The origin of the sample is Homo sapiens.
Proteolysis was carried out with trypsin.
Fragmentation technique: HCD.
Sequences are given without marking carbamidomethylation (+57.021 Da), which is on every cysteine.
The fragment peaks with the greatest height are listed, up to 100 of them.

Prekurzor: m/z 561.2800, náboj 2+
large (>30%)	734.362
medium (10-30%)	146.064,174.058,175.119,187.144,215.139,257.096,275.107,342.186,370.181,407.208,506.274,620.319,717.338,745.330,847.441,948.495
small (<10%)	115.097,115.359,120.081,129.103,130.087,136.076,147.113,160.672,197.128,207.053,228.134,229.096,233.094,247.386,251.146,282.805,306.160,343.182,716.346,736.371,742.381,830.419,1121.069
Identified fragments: y1 +R at 175.119; y2 +M at 306.160; y3 +T at 407.208; y4 +V at 506.274; y5 +N at 620.319; y6 +N at 734.362; y7 +L at 847.441; y8 +T at 948.495; b1 +[Acetyl]-M at 174.058; b2 +T at 275.107; y6-H2O at 716.346; y6-NH3 at 717.338; y7-NH3 at 830.419; b2-H2O at 257.096; b3-H2O at 370.181; a1 at 146.064; internal TL-CO at 187.144; internal TL-H2O at 197.128; internal TL at 215.139; internal LN at 228.134; internal NN at 229.096; internal TM at 233.094
Match: [Acetyl]-MTLNNVTMR (0.99)
Chemical formula: C45H80N14O15S2; Protein: GTP-binding protein GEM (GEM, P55040); Taxon: Homo sapiens